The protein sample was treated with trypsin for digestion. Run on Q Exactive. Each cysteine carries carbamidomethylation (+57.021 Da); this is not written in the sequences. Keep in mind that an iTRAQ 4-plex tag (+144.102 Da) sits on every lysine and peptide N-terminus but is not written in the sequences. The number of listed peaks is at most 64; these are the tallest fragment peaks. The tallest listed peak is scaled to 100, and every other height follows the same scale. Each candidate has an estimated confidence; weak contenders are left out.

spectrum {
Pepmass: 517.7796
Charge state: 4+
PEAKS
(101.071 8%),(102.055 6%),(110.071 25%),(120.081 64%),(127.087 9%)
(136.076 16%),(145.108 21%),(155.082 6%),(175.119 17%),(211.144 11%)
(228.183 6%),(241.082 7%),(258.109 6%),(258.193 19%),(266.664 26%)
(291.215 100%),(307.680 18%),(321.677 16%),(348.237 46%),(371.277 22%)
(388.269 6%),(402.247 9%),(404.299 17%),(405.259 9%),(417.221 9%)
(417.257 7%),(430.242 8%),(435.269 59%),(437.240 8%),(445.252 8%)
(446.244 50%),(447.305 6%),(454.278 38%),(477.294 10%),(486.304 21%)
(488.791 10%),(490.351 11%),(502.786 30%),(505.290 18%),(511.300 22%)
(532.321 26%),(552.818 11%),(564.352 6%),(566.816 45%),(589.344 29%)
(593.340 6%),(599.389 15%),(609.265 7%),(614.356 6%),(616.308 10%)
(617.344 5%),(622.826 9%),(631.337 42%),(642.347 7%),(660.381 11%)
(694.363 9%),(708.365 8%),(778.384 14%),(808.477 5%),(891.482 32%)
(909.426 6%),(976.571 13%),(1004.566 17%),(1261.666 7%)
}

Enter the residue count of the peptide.
A total of 16 residues.

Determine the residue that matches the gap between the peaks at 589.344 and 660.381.
gap=71.037; residue=alanine (A); residue mass=71.037

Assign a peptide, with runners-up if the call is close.
RELFSNLQEFAGPSGK
Probability: 99%

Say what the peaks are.
y1	291.215
F immonium	120.081
y3	435.269
b6 2+	446.244
y2	348.237
b8 2+	566.816
b9 2+	631.337
b6	891.482
b7 2+	502.786
y5	589.344
y4 2+	266.664
y4	532.321
cleaved tag	145.108
b7	1004.566
a7	976.571
y6	660.381
int GP-CO	127.087
b9-NH3 2+	622.826
b6-H2O 2+	437.240
Q immonium	101.071
y3-H2O	417.257
b9	1261.666
int GP	155.082
int QE	258.109
E immonium	102.055

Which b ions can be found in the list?
b6, b7, b8 and b9.

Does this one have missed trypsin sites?
No cut occurred after R1, so the count is 1.

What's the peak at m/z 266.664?
Assignment for m/z 266.664: y4 2+, i.e. the last 4 residues (PSGK), charge 2+.